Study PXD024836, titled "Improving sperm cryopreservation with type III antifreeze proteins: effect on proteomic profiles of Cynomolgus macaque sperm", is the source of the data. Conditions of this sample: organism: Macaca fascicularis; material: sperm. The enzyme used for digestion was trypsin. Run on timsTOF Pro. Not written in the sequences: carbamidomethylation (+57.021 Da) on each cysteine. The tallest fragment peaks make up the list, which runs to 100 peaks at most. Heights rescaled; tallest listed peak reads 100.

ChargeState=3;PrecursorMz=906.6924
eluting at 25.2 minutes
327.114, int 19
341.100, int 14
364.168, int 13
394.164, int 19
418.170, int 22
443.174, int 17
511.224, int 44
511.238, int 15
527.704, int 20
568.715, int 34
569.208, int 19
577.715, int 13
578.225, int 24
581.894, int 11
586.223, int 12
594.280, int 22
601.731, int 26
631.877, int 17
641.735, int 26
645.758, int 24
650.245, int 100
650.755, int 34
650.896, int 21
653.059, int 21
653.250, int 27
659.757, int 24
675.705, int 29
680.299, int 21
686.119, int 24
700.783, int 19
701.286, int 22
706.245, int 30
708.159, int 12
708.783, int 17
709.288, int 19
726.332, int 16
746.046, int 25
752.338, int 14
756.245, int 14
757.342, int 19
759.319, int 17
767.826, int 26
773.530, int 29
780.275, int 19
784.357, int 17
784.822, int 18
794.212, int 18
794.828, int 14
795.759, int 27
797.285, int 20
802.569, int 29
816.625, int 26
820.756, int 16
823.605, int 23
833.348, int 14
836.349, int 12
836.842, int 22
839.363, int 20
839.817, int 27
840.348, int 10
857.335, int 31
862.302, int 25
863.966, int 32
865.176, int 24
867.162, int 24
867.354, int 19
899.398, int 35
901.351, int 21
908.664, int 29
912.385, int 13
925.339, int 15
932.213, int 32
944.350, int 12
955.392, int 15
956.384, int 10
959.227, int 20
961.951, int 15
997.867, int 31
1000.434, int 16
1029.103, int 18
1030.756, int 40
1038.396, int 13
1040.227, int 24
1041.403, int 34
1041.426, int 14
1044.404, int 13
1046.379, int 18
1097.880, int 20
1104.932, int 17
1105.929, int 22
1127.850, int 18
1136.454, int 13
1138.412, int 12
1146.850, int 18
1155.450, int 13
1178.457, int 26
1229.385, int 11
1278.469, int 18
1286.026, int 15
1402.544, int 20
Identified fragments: y3 = 364.168, y4 = 511.238, y7 = 839.363, y9 = 1041.426, y12²⁺ = 701.286, y14²⁺ = 833.348, b7 = 797.285, b8 = 925.339, b12²⁺ = 708.783, b13²⁺ = 759.319, b17²⁺ = 997.867, b10-H2O = 1136.454, b10-H2O²⁺ = 568.715, b10-NH3²⁺ = 569.208, b11-H2O²⁺ = 650.245, b11-NH3²⁺ = 650.755, b18-NH3²⁺ = 1046.379, b12²⁺ 13C = 709.288
Putative peptide: CGHPTEDQQTYVTCSDDNVFCGK (secure, 99%)
Elemental formula: C110H164N32O43S3
Calculated mass: 2717.0792 Da
Precursor mass error: -8.8 ppm
Cleavages seen: 11 of 22
Peptide ends: one end was not made by the enzyme